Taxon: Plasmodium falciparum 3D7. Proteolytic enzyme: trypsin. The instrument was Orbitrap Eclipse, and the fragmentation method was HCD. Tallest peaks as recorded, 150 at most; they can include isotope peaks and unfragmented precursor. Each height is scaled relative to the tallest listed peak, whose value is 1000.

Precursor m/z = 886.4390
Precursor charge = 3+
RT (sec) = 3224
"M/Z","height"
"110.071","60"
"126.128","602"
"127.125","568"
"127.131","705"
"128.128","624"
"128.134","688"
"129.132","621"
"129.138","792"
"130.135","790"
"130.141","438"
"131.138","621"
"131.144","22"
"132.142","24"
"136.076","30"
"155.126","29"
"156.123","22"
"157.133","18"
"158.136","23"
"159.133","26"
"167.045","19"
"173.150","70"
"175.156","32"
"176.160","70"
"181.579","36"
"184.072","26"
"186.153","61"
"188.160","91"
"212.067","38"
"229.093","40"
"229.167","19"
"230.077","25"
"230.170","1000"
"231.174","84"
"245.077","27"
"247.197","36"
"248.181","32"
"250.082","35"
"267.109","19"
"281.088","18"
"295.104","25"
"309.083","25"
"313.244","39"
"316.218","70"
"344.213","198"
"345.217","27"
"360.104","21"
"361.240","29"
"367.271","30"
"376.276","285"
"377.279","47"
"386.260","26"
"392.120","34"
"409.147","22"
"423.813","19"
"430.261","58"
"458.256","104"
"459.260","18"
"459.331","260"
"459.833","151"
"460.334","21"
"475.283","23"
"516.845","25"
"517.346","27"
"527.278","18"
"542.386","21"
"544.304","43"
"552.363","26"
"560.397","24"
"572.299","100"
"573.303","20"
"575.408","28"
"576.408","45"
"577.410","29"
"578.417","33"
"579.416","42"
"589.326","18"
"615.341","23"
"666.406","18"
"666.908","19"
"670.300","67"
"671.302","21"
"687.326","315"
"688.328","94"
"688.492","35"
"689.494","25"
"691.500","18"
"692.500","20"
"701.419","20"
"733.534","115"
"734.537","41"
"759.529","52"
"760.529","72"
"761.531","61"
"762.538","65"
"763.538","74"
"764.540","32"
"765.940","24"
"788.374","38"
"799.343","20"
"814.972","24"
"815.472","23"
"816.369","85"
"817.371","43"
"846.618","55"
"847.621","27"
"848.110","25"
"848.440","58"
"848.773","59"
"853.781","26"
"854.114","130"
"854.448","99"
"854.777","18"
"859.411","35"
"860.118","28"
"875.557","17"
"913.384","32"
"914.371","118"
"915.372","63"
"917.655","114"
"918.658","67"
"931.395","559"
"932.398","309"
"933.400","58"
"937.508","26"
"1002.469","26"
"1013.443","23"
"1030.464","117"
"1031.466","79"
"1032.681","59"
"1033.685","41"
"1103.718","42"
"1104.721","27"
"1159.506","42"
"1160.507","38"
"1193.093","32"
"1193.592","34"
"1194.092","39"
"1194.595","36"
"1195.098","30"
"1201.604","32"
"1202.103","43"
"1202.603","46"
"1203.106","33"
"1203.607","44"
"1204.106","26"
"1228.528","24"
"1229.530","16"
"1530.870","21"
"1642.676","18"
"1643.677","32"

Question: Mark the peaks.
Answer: [(376.276, "y1"), (733.534, "y2"), (367.271, "y2^2"), (846.618, "y3"), (423.813, "y3^2"), (917.655, "y4"), (459.331, "y4^2"), (1032.681, "y5"), (516.845, "y5^2"), (1103.718, "y6"), (552.363, "y6^2"), (666.406, "y8^2"), (344.213, "b1"), (458.256, "b2"), (572.299, "b3"), (687.326, "b4"), (816.369, "b5"), (931.395, "b6"), (1030.464, "b7"), (1159.506, "b8"), (814.972, "y11-H3PO4^2"), (670.300, "b4-NH3"), (799.343, "b5-NH3"), (913.384, "b6-H2O"), (914.371, "b6-NH3"), (1013.443, "b7-NH3"), (1228.528, "b9-H3PO4"), (1642.676, "b13-H3PO4"), (316.218, "a1"), (430.261, "a2"), (544.304, "a3"), (788.374, "a5"), (1002.469, "a7"), (853.781, "parent-H3PO4^3"), (229.093, "int. NN"), (230.077, "int. ND"), (245.077, "int. DE"), (360.104, "int. DED"), (542.386, "int. ALK(+229.16)"), (230.170, "whole tag"), (126.128, "tag reporter"), (127.125, "tag reporter"), (127.131, "tag reporter"), (128.128, "tag reporter"), (128.134, "tag reporter"), (129.132, "tag reporter"), (129.138, "tag reporter"), (130.135, "tag reporter"), (130.141, "tag reporter"), (131.138, "tag reporter"), (131.144, "tag reporter"), (132.142, "tag reporter iso1"), (231.174, "whole tag iso1"), (345.217, "b1 iso1"), (377.279, "y1 iso1"), (459.260, "b2 iso1"), (459.833, "y4^2 iso1"), (460.334, "y4^2 iso2"), (517.346, "y5^2 iso1"), (573.303, "b3 iso1"), (666.908, "y8^2 iso1"), (671.302, "b4-NH3 iso1"), (688.328, "b4 iso1"), (734.537, "y2 iso1"), (815.472, "y11-H3PO4^2 iso1"), (817.371, "b5 iso1"), (847.621, "y3 iso1"), (915.372, "b6-NH3 iso1"), (918.658, "y4 iso1"), (932.398, "b6 iso1"), (933.400, "b6 iso2"), (1031.466, "b7 iso1"), (1033.685, "y5 iso1"), (1104.721, "y6 iso1"), (1160.507, "b8 iso1"), (1229.530, "b9-H3PO4 iso1"), (1643.677, "b13-H3PO4 iso1")]

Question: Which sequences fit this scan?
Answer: (+229.16)-NNNDEDVES(+79.97)NNADALK(+229.16)K(+229.16) (confidence 99%)

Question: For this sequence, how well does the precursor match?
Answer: Calculated m/z 886.4389 implies an error of +0.1 ppm.

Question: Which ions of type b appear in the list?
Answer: b1, b2, b3, b4, b5, b6, b7 and b8.

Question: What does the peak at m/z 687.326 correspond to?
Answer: Identity of m/z 687.326: b4 - the first 4 residues (NNND), charge 1+.

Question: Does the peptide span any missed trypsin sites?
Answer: The sequence shows 1: after K16.